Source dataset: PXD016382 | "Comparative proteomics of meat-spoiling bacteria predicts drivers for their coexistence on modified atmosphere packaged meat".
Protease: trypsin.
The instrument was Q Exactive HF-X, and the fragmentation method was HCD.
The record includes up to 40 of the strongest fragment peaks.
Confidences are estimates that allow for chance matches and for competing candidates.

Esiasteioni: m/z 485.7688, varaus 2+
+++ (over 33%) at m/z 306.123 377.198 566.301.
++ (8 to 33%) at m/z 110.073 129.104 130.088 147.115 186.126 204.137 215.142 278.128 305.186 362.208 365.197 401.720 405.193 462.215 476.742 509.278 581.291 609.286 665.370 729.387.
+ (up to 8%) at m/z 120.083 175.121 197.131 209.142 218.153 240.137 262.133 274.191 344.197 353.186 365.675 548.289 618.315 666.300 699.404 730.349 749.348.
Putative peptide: (pyro)-QKLDDAVAK
Assignment confidence: 0.99
Alternatives: none
Modified residues: cyclisation to pyroglutamate on the N-terminus
Theoretical neutral mass: 969.5131 Da
Share of listed intensity explained: 20%
Order not shown by the fragments: Q1-K2, D4-V7
Annotation: y1 = 147.115; y2 = 218.153; y6 = 618.315; b2 = 240.137; b7²⁺ = 377.198; y1-H2O = 129.104; y1-NH3 = 130.088